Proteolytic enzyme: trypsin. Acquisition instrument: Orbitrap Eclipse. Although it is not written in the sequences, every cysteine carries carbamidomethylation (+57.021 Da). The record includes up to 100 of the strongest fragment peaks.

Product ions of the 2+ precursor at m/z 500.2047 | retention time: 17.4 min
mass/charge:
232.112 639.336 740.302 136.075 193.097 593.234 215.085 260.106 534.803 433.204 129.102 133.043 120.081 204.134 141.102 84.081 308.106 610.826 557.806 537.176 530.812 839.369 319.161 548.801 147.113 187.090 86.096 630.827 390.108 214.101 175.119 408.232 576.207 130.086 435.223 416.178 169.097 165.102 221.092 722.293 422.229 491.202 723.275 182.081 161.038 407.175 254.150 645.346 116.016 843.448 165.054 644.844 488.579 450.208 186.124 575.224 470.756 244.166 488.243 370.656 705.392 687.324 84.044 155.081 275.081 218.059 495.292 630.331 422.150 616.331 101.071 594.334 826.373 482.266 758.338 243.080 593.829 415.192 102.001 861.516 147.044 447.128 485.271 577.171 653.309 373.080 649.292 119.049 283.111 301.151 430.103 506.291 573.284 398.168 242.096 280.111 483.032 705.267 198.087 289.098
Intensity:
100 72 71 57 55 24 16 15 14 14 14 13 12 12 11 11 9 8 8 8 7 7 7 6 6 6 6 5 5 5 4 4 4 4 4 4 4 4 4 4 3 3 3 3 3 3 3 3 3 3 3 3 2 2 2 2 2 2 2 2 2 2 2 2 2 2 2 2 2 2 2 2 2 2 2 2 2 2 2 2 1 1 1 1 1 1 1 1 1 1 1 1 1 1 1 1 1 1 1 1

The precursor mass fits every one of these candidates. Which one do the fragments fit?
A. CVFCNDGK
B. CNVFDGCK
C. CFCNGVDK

Select A (CVFCNDGK). The counts of b and y ions that match are 10 for A, 3 for B and 3 for C.

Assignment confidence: 0.99
What each peak is: 84.081 is K-NH3 immonium, 120.081 is F immonium, 129.102 is y1-H2O, 130.086 is y1-NH3, 133.043 is a1, 147.113 is y1, 186.124 is y2-H2O, 204.134 is y2, 232.112 is a2, 242.096 is b2-H2O, 260.106 is b2, 275.081 is CN internal, 280.111 is FC-CO internal, 301.151 is y3-H2O, 308.106 is FC internal, 319.161 is y3, 370.656 is y6²⁺, 390.108 is CND internal, 407.175 is b3, 415.192 is y4-H2O, 416.178 is y4-NH3, 422.150 is FCN internal, 433.204 is y4, 447.128 is CNDG internal, 491.202 is precursor-H2O²⁺, 537.176 is FCND internal, 575.224 is y5-H2O, 576.207 is y5-NH3, 593.234 is y5, 722.293 is y6-H2O, 723.275 is y6-NH3, 740.302 is y6, 839.369 is y7